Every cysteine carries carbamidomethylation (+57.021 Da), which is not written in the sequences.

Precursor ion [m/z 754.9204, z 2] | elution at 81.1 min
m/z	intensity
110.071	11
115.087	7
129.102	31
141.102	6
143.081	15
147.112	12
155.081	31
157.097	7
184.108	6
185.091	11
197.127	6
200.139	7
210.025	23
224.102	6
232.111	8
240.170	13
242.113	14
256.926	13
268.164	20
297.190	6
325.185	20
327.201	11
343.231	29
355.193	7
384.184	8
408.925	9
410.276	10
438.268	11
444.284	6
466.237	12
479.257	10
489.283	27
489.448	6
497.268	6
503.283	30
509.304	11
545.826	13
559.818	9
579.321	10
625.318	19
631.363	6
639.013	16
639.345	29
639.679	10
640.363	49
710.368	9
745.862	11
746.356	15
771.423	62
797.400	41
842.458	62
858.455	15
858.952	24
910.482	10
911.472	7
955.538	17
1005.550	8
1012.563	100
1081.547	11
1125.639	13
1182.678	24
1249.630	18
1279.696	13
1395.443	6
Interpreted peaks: 115.087 is a2, 129.102 is y1-H2O, 143.081 is b2, 147.112 is y1, 224.102 is int SPG-H2O, 242.113 is int SPG, 268.164 is int PGI, 325.185 is int PGIG, 343.231 is y3, 355.193 is int SPGI, 384.184 is b5, 438.268 is int PGIGI, 444.284 is y4, 479.257 is b6-H2O, 497.268 is b6, 509.304 is int PGIGIA, 625.318 is int PETTPV, 631.363 is y13-H2O^2+, 640.363 is y13^2+, 771.423 is y7, 842.458 is y8, 955.538 is y9, 1012.563 is y10, 1125.639 is y11, 1182.678 is y12
Proposed peptide: AASPGIGIAPETTPVK
Reliability: 0.99
Other possibilities: none found
Formula: C67H113N17O22 | Mass error: +1.1 ppm | Share of listed intensity explained: 52% | Backbone bonds with an ion: 11 of 15 | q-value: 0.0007 | Precursor neutral mass: 1507.826 Da | Residues the ladder does not order: P10-T12, P14-V15

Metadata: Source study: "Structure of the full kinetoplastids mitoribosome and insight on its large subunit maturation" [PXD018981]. Species listed for the study: Leishmania tarentolae and Trypanosoma cruzi cruzi. The protease used was trypsin. The mass spectrometer was Q Exactive.